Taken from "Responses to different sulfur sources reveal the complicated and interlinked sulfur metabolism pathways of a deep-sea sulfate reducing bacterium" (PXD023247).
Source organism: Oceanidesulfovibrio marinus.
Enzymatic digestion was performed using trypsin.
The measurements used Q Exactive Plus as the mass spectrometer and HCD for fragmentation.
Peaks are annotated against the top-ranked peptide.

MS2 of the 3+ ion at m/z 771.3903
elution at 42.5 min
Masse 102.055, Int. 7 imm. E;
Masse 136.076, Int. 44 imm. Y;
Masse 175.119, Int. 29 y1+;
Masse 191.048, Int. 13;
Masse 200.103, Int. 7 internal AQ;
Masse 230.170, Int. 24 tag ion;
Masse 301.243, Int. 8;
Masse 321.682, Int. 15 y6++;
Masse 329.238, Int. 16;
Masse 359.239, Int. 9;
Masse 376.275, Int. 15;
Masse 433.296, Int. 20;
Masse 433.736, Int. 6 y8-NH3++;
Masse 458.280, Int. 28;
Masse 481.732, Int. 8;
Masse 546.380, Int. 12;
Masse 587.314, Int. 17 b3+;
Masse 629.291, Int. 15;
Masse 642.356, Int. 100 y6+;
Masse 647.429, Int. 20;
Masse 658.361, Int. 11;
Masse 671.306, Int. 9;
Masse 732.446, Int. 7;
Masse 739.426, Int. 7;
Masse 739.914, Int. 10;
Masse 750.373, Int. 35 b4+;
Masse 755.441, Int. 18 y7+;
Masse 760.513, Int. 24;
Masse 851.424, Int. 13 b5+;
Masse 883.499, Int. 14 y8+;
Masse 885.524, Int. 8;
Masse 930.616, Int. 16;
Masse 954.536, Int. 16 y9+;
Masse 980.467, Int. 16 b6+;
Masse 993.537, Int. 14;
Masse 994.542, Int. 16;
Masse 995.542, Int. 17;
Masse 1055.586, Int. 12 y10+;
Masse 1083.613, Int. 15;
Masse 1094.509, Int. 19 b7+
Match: [TMT6plex]-NGWYTENYTAQIPGALER - 99%
PTMs: a TMT 6/10/11-plex tag on the N-terminus | Bond coverage: 11 of 17 | Order not fixed by the main ion series: N1-W3, P13-E17